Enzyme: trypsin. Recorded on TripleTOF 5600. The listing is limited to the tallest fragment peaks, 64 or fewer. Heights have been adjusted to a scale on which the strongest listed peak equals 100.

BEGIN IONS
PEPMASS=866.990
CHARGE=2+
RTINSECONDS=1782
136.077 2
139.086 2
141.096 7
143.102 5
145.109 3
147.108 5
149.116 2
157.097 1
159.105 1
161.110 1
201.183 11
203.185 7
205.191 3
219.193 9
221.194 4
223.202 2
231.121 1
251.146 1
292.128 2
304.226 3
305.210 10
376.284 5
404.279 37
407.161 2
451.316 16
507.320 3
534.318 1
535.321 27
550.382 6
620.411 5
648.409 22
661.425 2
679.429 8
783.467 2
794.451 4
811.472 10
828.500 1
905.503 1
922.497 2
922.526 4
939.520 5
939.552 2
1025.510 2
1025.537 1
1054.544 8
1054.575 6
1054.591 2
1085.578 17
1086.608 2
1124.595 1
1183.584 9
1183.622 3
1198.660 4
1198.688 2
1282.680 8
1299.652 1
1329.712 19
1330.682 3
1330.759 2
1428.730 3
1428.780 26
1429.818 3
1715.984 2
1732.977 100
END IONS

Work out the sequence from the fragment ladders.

Precursor (2+) at m/z 866.990: neutral mass 1731.965 Da.

y series, read from the C-terminus, starting from water plus a proton (19.018):
y1 451.316: +432.298 = K(+304.21)
y2 550.382: +99.066 = V
y3 679.429: +129.047 = E
y4 794.451: +115.022 = D
y5 922.526: +128.075 = Q
y6 1085.578: +163.052 = Y
y7 1198.660: +113.082 = L/I
y8 1329.712: +131.052 = M
From the final y ion to the whole peptide (MH+): 403.26 = V with the terminal +304.21

b fragments, read from the N-terminus, starting with one proton (1.007):
b1 404.279: +403.272 = V with the terminal +304.21
b2 535.321: +131.042 = M
b3 648.409: +113.088 = L/I
b4 811.472: +163.063 = Y
b5 939.520: +128.048 = Q
b6 1054.544: +115.024 = D
b7 1183.584: +129.040 = E
Delta mass, final b ion to full peptide (MH+ minus water): 531.38 = tentatively K(+304.21) + V, order unknown

Assigned peptide (itraq8)-VMIYQDEVK(itraq8), theoretical mass 1731.969 Da. Note that the steps do not separate L from I.

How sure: secure, 99%
Peak assignments:
precursor: 1732.977
b1: 404.279
b2: 535.321
b3: 648.409
y8: 1329.712
y6: 1085.578
y1: 451.316
b4: 811.472
whole tag: 305.210
b7: 1183.584
b6: 1054.544
y3: 679.429
b8: 1282.680
y2: 550.382
b5: 939.520
a1: 376.284
a3: 620.411
y5: 922.526
y4: 794.451
y7: 1198.660
a2: 507.320
b5-NH3: 922.497
y3-H2O: 661.425
imm Y: 136.077
internal-YQ: 292.128
y5-NH3: 905.503